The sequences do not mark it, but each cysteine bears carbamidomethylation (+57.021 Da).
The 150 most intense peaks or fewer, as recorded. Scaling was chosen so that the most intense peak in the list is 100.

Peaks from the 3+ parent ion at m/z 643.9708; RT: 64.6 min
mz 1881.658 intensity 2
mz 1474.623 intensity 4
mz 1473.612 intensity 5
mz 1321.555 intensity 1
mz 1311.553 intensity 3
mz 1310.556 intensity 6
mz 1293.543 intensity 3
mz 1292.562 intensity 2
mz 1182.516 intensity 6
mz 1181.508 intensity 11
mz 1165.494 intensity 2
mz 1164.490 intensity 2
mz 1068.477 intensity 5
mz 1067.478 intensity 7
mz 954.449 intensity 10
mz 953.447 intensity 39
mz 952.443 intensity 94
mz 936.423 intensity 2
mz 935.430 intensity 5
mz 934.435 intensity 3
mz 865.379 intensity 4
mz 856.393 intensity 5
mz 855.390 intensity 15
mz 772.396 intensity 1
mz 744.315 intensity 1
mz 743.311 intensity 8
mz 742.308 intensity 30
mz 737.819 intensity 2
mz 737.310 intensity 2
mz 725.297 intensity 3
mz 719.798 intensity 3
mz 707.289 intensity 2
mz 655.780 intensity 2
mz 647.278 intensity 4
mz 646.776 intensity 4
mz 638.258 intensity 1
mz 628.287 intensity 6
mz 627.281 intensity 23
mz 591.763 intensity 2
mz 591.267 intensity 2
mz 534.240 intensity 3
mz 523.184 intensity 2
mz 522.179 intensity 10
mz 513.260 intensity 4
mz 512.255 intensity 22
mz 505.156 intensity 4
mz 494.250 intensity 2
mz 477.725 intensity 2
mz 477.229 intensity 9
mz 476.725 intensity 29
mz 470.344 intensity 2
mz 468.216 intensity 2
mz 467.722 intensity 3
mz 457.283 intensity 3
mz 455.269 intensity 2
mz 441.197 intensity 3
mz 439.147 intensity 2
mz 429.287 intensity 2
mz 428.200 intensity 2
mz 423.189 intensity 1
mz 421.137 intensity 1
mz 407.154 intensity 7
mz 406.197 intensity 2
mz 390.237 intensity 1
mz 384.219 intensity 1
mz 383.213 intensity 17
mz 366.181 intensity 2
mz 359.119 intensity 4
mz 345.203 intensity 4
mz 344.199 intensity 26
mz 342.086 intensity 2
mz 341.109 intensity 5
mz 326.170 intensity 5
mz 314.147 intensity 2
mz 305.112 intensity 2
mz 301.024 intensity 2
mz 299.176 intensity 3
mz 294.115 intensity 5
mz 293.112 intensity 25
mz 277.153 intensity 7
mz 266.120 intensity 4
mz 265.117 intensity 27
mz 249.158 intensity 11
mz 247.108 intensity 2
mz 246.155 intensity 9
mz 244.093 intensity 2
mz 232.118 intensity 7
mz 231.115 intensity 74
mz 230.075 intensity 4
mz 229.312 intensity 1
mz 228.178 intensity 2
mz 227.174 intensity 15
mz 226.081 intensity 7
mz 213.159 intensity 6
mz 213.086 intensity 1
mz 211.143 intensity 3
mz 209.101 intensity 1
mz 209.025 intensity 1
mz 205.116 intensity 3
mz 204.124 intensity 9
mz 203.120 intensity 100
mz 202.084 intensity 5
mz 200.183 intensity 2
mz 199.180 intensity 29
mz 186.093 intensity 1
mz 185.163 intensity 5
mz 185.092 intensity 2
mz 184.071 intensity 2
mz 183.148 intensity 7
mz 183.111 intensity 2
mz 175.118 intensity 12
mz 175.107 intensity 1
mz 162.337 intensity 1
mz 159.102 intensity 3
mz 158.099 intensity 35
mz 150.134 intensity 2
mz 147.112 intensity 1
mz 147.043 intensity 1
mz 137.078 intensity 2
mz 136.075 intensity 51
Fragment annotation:
175.12: y1
246.16: y2
383.21: y3
512.26: y4
627.28: y5
314.15: y5^2+
742.31: y6
855.39: y7
428.20: y7^2+
952.44: y8
476.73: y8^2+
1067.48: y9
534.24: y9^2+
1181.51: y10
1310.56: y11
655.78: y11^2+
1473.61: y12
737.31: y12^2+
231.12: b2
344.20: b3
457.28: b4
494.25: y4-H2O
934.44: y8-H2O
467.72: y8-H2O^2+
468.22: y8-NH3^2+
1164.49: y10-NH3
646.78: y11-H2O^2+
203.12: a2
429.29: a4
183.15: internal PL-CO
185.09: internal DP-CO
185.16: internal VL-CO
199.18: internal LI-CO
209.10: internal HA
211.14: internal PL
213.09: internal DP
213.16: internal VL
226.08: internal EN-H2O
227.17: internal LI
230.08: internal ND
244.09: internal EN
249.16: internal IY-CO
265.12: internal YE-CO
277.15: internal IY
293.11: internal YE
326.17: internal DPL
341.11: internal END-H2O
359.12: internal END
390.24: internal LIY
406.20: internal IYE
407.15: internal YEN
441.20: internal DPLD
522.18: internal YEND
136.08: imm Y
137.08: imm Y isotope
200.18: internal LI-CO isotope
204.12: a2 isotope
228.18: internal LI isotope
232.12: b2 isotope
266.12: internal YE-CO isotope
294.12: internal YE isotope
345.20: b3 isotope
384.22: y3 isotope
477.23: y8^2+ isotope
513.26: y4 isotope
523.18: internal YEND isotope
628.29: y5 isotope
647.28: y11-H2O^2+ isotope
743.31: y6 isotope
744.32: y6 2nd isotope
856.39: y7 isotope
953.45: y8 isotope
954.45: y8 2nd isotope
1068.48: y9 isotope
1165.49: y10-NH3 isotope
1182.52: y10 isotope
1311.55: y11 isotope
1474.62: y12 isotope
Suggested sequence: MVLIYENDPLDDEHAR [0.99]
Modified residues: none; Molecular formula: C83H128N22O29S; Mass error: -1.7 ppm; Matched intensity: 88%; Cleavages seen: 14 of 15; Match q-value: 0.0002; Protein match: Uncharacterized protein (NITMOv2_2406, A0A0K2GCY4); Protein positions: 1-16; Residues whose order the peaks leave open: M1-V2

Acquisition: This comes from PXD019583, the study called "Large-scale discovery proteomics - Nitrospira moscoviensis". Sample source (organism): Nitrospira moscoviensis. Sample details: run type: fraction series; strain: M-1; genome: NZ_CP011801.1; material: cells; medium: NOB mineral salts medium with nitrite; setting: membrane bioreactor, steady state; extract: soluble protein fraction, high pH reversed-phase fractionated; fraction: high pH fraction 3. Peptides were generated by digestion with trypsin. The instrument in this experiment was Q Exactive.